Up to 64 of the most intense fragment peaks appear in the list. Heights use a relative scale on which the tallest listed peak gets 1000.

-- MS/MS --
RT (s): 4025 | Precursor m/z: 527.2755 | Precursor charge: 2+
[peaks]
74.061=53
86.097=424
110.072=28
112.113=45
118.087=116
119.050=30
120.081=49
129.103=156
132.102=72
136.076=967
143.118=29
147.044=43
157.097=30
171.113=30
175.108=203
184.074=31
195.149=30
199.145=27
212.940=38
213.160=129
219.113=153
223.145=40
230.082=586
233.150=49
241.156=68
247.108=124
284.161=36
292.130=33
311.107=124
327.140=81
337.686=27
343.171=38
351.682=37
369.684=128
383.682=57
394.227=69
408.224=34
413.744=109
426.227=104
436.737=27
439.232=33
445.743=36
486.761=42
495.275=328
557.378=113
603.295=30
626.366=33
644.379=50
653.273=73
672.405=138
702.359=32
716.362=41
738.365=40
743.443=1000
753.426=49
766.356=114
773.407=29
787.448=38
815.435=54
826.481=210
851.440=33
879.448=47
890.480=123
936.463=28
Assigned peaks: y1 118.087, y2 175.108, y5 557.378, y6 672.405, y7 743.443, y8 890.480, y8(2+) 445.743, b2 311.107, b5 653.273, b5(2+) 327.140, b6 766.356, b6(2+) 383.682, b7 879.448, b8 936.463, y2-H2O 157.097, y8-CH4SO 826.481, y8-CH4SO(2+) 413.744, y8-H2O(2+) 436.737, b2-CH4SO 247.108, b6-CH4SO 702.359, a6 738.365, p-CH4SO(2+) 495.275, int. LG-CO 143.118, int. LG 171.113, int. ADR 343.171, imm. L/I 86.097, imm. Y 136.076
Top hit: YM[Oxidation]ADRLLGV - 99%
Molecular formula: C46H76N12O14S; Calculated mass: 1052.5325 Da; Matched intensity: 65%; Protein: Cullin-7 (CUL7, Q14999); Neutral mass: 1052.536 Da

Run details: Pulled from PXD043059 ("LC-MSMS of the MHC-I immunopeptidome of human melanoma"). Sample from Homo sapiens. The sample: extract: MHC class I immunoprecipitated peptides. Measurement was carried out with no protease digestion. The instrument used was orbitrap.